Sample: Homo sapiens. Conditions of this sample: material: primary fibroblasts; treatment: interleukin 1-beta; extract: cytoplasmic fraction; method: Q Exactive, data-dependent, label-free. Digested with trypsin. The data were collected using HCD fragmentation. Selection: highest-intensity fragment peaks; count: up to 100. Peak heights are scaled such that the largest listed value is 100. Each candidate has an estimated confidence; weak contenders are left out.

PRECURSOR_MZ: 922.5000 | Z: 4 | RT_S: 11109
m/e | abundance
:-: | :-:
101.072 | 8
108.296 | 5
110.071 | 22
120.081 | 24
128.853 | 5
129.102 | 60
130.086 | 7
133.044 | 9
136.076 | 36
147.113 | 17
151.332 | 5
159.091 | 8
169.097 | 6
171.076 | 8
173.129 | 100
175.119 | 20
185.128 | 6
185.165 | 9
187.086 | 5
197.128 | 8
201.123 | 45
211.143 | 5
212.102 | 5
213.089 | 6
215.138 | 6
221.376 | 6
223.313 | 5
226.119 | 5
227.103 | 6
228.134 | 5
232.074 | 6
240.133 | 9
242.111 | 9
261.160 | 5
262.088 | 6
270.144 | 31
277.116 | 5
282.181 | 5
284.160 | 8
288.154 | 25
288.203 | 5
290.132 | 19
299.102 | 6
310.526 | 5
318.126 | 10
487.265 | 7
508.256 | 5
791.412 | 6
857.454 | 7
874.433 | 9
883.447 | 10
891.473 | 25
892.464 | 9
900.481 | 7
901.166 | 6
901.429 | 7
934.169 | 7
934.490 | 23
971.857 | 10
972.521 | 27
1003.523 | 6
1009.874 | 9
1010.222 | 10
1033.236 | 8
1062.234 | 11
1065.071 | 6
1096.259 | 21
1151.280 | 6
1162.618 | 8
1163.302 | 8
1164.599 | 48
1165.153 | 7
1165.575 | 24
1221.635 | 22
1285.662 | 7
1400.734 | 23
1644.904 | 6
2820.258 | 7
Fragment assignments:
m/z 147.113: y(1) +K
m/z 934.490: y(25)(3+)
m/z 1009.874: y(27)(3+) +LL
m/z 1096.259: y(30)(3+) +TSA
m/z 201.123: b(2) +SI
m/z 288.154: b(3) +S
m/z 1221.635: b(22)(2+)
m/z 129.102: y(1)-H2O
m/z 130.086: y(1)-NH3
m/z 270.144: b(3)-H2O
m/z 892.464: b(17)-H2O(2+)
m/z 173.129: a(2)
Match: SISITSALLTEKDAELEKLRNEVTVLRGEN[+0.9840]ASAK (prob. 25%); or SISITSALLTEKDAELEKLRNEVTVLRGENASAK selected as M+1 (prob. 25%); or SISITSALLTEKDAELEKLRN[+0.9840]EVTVLRGENASAK (prob. 10%)